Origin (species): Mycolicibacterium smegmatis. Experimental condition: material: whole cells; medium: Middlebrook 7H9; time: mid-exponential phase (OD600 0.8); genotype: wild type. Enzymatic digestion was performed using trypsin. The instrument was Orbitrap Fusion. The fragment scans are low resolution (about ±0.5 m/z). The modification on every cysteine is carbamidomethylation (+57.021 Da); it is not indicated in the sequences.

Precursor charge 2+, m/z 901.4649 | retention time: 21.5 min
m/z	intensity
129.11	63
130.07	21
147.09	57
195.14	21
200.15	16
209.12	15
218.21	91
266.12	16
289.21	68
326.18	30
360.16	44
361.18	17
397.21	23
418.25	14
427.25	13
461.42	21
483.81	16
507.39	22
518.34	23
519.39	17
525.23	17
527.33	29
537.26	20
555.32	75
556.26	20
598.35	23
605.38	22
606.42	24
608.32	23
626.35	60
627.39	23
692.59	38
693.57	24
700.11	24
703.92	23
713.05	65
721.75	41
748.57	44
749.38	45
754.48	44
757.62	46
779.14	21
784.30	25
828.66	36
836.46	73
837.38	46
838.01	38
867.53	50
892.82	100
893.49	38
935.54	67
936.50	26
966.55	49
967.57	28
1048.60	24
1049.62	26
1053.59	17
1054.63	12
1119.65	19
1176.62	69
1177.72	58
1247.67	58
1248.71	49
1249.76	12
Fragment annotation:
147.09 → y1 +K
1176.62 → y13
1247.67 → y14 +A
427.25 → b4
555.32 → b6 +AG
626.35 → b7 +A
828.66 → b19++
129.11 → y1-H2O
537.26 → b6-H2O
608.32 → b7-H2O
527.33 → a6
598.35 → a7
892.82 → precursor-H2O++
556.26 → b6 13C
627.39 → b7 13C
1177.72 → y13 13C
1248.71 → y14 13C
Likeliest peptide: TMGHAGAIVSGSSGTAAAKK
Posterior probability: 85%
Alternatives: n/a
Modified residues: none
Theoretical neutral mass: 1800.9152 Da
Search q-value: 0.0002
From protein: Succinate--CoA ligase [ADP-forming] subunit alpha (sucD, A0R3M3)
Location: 253-272
Protein's organism: Mycolicibacterium smegmatis